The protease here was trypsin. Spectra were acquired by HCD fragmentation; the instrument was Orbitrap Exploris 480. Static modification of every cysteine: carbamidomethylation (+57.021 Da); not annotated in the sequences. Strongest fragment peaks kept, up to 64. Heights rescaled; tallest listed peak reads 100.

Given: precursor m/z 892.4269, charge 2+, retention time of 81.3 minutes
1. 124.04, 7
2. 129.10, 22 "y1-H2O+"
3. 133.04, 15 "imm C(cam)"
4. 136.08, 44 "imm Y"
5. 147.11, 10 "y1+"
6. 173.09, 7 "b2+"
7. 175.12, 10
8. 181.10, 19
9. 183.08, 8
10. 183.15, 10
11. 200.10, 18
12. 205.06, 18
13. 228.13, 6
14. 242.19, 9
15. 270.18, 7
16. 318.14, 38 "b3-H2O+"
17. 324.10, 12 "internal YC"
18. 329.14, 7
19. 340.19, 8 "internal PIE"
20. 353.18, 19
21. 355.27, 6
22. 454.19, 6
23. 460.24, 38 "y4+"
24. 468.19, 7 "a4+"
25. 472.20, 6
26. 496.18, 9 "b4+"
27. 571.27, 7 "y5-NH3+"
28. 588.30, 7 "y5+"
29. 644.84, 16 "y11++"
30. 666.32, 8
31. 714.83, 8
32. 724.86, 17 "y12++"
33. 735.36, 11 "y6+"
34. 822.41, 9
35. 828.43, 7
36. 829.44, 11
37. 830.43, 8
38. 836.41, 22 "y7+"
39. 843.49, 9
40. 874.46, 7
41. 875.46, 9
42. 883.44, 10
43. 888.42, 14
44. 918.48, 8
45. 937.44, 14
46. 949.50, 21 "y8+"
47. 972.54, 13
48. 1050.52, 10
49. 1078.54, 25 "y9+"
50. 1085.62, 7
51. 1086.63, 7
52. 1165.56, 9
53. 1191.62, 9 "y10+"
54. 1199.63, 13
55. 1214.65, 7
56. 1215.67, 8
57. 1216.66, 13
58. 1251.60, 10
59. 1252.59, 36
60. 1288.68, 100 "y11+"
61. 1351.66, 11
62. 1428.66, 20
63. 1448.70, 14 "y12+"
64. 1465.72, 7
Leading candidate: ATYCPIELTFQPSEK
Estimated probability: 0.99
Calculated monoisotopic mass: 1782.8498 Da; Error: -5.9 ppm; Intensity explained: 50%; Bond coverage: 11 of 14; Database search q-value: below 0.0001; Order not shown by the fragments: A1-T2, P12-E14
Probably mixed in: AQEALDKAGQGGSSSAEIEALQAALEK, charge 3, m/z 891.44; its peaks: b2+ 200.10, b3+ 329.14, y8+ 843.49, y9+ 972.54, y10+ 1085.62